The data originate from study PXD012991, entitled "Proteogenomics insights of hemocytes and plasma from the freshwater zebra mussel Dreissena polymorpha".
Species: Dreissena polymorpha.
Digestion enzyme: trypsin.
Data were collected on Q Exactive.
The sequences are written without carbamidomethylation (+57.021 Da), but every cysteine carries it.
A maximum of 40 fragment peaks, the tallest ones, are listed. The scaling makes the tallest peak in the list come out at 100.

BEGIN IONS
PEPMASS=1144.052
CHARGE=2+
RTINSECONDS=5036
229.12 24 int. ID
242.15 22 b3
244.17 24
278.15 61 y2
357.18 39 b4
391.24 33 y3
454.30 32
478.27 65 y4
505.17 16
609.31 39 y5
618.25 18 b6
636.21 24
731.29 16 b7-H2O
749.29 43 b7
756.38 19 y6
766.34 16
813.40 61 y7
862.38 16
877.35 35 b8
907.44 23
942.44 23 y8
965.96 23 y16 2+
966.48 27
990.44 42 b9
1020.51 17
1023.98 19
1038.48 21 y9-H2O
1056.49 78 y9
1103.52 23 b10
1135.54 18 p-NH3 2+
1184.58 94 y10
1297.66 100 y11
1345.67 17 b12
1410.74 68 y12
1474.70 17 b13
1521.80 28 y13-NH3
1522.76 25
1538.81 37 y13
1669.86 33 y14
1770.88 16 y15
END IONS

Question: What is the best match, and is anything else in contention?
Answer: GAIDCTMQILKNEGFMSLMK [99%]

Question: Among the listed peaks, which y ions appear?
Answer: y2, y3, y4, y5, y6, y7, y8, y9, y10, y11, y12, y13, y14, y15 and y16.

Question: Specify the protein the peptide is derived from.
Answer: ADP/ATP translocase (DPMN_023716, A0A9D4RBM8), residues 256 to 275.

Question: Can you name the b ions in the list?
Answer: b3, b4, b6, b7, b8, b9, b10, b12 and b13.